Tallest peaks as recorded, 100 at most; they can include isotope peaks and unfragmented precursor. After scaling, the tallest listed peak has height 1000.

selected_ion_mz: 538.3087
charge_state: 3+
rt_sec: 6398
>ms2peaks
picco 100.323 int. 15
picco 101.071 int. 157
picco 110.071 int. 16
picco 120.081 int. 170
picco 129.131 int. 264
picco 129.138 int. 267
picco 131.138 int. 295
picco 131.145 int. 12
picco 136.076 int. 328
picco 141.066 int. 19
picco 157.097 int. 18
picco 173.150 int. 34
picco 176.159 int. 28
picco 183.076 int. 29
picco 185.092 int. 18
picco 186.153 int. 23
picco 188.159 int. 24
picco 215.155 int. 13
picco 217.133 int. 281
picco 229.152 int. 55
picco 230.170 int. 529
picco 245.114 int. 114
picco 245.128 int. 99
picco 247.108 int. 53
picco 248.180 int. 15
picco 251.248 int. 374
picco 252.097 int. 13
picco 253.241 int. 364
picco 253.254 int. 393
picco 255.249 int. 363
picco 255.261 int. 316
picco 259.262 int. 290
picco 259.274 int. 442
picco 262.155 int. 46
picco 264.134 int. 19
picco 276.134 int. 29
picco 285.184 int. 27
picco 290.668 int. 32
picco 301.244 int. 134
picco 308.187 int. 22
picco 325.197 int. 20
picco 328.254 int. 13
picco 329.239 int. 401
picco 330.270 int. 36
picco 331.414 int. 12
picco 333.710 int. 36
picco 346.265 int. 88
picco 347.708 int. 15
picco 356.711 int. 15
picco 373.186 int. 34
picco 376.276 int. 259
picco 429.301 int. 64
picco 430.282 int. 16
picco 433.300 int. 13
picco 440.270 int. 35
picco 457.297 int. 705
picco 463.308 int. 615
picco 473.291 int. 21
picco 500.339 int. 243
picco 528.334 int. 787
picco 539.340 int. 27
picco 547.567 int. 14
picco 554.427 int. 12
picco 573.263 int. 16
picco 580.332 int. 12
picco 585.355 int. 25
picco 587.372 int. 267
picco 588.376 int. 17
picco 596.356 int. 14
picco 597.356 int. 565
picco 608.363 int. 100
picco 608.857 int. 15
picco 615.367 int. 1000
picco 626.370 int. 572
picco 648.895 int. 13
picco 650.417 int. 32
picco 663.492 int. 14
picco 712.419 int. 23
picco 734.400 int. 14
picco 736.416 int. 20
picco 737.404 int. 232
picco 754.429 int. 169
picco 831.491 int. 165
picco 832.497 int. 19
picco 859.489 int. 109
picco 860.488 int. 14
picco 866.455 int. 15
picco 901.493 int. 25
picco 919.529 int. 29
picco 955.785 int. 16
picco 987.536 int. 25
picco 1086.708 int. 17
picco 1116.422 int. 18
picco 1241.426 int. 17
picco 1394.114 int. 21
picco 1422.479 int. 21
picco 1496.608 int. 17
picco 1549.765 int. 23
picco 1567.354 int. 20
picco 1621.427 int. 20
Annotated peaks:
101.071  imm. Q
120.081  imm. F
129.131  tag reporter
129.138  tag reporter
131.138  tag reporter
131.145  tag reporter
136.076  imm. Y
157.097  int(SP-CO)
185.092  int(SP)
217.133  int(PF-CO)
230.170  intact tag
245.128  int(PF)
276.134  int(FQ)
301.244  a1
329.239  b1
373.186  int(PFQ)
376.276  y1
429.301  a2
440.270  b2-NH3
457.297  b2
463.308  y2
500.339  a3
528.334  b3
587.372  a4
588.376  a4 M+1
597.356  b4-H2O
608.363  y3-H2O
615.367  b4
626.370  y3
712.419  b5
736.416  y4-H2O
737.404  y4-NH3
754.429  y4
831.491  a6
832.497  a6 M+1
859.489  b6
860.488  b6 M+1
901.493  y5
Ranking:
#1 [TMT6plex]-VQASPFQYSK[TMT6plex], 99%
Formula: C69[13C]8H119N15[15N]2O20 | Calculated monoisotopic mass: 1611.9026 Da | Error: +1.0 ppm | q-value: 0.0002 | Observed mass: 1611.904 Da

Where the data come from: This sample is of Mytilus galloprovincialis origin. Conditions of this sample: material: oocytes; multiplexed conditions: seawater control, DMSO 1.5 M, ethylene glycol 1.5 M, each cryoprotectant with flash freezing or monitored slow freezing; fraction: 6. Protease: trypsin. The measurements were made on LTQ Orbitrap Elite.